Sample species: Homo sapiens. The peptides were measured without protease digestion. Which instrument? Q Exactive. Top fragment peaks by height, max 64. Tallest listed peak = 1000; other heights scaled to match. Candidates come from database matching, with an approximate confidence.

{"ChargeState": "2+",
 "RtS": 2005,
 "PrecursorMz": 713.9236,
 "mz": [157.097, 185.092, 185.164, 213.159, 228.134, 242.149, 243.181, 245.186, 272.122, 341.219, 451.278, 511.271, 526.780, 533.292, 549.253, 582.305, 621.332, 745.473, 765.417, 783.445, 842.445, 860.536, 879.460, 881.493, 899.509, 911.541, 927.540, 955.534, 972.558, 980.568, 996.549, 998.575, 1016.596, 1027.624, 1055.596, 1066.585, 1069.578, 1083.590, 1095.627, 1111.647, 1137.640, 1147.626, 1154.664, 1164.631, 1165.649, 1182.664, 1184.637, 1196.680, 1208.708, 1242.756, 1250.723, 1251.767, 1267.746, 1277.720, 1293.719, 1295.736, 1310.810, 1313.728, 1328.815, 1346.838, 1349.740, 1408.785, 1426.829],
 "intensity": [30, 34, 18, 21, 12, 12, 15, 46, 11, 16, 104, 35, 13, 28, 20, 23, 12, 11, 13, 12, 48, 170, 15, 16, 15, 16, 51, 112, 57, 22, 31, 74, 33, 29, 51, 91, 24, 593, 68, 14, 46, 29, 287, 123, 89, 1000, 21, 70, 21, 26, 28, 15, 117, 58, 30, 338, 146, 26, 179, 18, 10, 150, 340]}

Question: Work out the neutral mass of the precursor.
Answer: 1425.833 Da, calculated as (m/z − 1.00728) × 2.

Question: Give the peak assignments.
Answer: y2 +IL = 245.186, y9 = 1027.624, y11 +SK = 1242.756, b2 +SP = 185.092, b3 +S = 272.122, b8 = 842.445, b9 +I = 955.534, b10 +Q = 1083.590, b11 +V = 1182.664, b12 +I = 1295.736, b10-H2O++ = 533.292, b11-H2O = 1164.631, b11-NH3 = 1165.649, b12-H2O = 1277.720, a2 = 157.097, a9 = 927.540, a10 = 1055.596, a11 = 1154.664, a12 = 1267.746, p = 1426.829, VI-CO internal = 185.164, VI internal = 213.159, QV internal = 228.134, QI internal = 242.149, IQV internal = 341.219

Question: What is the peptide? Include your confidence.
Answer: SPSKTRGQIQVIL
Reliability: 99%
Runners-up: none